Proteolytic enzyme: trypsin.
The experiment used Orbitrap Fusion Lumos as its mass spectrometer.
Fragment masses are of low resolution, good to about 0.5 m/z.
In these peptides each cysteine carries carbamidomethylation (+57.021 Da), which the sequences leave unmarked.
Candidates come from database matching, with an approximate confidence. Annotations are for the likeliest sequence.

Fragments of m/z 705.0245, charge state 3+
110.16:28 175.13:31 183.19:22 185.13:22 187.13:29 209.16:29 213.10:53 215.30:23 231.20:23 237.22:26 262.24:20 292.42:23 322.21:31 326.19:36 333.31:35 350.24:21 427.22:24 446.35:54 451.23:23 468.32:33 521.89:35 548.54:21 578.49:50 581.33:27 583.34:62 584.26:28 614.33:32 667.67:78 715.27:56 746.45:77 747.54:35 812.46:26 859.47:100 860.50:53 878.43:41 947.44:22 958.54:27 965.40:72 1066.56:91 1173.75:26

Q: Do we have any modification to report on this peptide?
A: No, there is none to report.

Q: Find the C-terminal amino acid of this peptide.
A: The residue is arginine (R).

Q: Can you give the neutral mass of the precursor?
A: M = (m/z − 1.00728) × 3 = 2112.052 Da.

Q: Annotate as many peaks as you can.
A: [(859.47, "y7"), (667.67, "y18³⁺"), (746.45, "y6"), (583.34, "y5"), (446.35, "y4"), (860.50, "y7 13C"), (578.49, "b11²⁺"), (333.31, "y3"), (747.54, "y6 13C"), (175.13, "y1"), (584.26, "y5 13C"), (110.16, "H immonium"), (581.33, "b6"), (958.54, "y8"), (812.46, "b8"), (292.42, "y5²⁺"), (183.19, "a2"), (262.24, "y2")]

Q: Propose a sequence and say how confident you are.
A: IPGGQQCATNQVLYHLASR
Assignment confidence: 99%
Alternative assignments: none

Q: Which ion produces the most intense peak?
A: The ion y7 accounts for m/z 859.47: the last 7 residues (LYHLASR), charge 1+.

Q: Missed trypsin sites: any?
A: Missed sites: 0.

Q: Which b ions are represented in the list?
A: b6, b8 and b11.

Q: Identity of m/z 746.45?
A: Identity of m/z 746.45: y6 - the last 6 residues (YHLASR), charge 1+.